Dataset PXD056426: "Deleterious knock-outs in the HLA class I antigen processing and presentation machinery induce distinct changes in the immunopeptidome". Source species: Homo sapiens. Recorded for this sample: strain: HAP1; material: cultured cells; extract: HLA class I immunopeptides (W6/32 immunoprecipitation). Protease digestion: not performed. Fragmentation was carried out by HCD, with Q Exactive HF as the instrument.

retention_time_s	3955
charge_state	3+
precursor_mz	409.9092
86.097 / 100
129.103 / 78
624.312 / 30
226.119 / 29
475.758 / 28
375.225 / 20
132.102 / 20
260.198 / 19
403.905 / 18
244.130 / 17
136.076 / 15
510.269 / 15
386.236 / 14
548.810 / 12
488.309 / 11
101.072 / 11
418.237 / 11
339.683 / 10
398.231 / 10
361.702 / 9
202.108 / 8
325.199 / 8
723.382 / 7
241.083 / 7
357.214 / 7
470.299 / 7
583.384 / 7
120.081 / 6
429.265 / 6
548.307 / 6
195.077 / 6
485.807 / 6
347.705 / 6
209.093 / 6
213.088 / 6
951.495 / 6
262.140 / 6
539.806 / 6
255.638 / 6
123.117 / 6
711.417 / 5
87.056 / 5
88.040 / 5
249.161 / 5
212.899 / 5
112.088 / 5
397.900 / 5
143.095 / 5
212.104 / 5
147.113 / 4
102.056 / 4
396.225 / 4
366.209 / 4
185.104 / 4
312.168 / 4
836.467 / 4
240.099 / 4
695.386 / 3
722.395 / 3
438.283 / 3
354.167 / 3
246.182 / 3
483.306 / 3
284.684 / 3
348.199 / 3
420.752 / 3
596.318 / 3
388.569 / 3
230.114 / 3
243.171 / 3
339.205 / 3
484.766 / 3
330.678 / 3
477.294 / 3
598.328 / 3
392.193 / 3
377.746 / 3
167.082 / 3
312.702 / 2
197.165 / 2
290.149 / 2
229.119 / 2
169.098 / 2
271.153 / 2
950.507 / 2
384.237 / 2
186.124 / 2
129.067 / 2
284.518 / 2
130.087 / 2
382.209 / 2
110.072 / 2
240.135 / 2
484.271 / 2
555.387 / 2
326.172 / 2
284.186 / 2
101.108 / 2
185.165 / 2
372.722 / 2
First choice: QELRNVIDKL [almost certain, 99%]
Elemental formula: C53H94N16O17; Calculated monoisotopic mass: 1226.6983 Da; Explained intensity: 55%; Protein: Calcium homeostasis endoplasmic reticulum protein (CHERP, Q8IWX8); Protein positions: 10-19; Measured neutral mass: 1226.706 Da
Peak identities:
Imm-L/I: 86.097
Imm-N: 87.056
Imm-D: 88.040
a1: 101.072
Imm-K: 101.108
Imm-E: 102.056
Imm-R-NH3: 112.088
y1: 132.102
ID internal: 229.119
a2: 230.114
b2-H2O: 240.099
b2-NH3: 241.083
y2-NH3: 243.171
DK internal: 244.130
b4-NH3^2: 255.638
y2: 260.198
RN internal: 271.153
b5-H2O^2: 312.168
b3-NH3: 354.167
y3-H2O: 357.214
b6-H2O^2: 361.702
y3: 375.225
LRN internal: 384.237
p-H2O^3: 403.905
y7-NH3^2: 420.752
y7^2: 429.265
y4-H2O: 470.299
b8-H2O^2: 475.758
y8-NH3^2: 477.294
LRNV internal: 483.306
b8^2: 484.766
y8^2: 485.807
y4: 488.309
b4-NH3: 510.269
b9-H2O^2: 539.806
b9^2: 548.810
b5-NH3: 624.312
b6-H2O: 722.395
b6-NH3: 723.382
b7-NH3: 836.467
b8-H2O: 950.507
b8-NH3: 951.495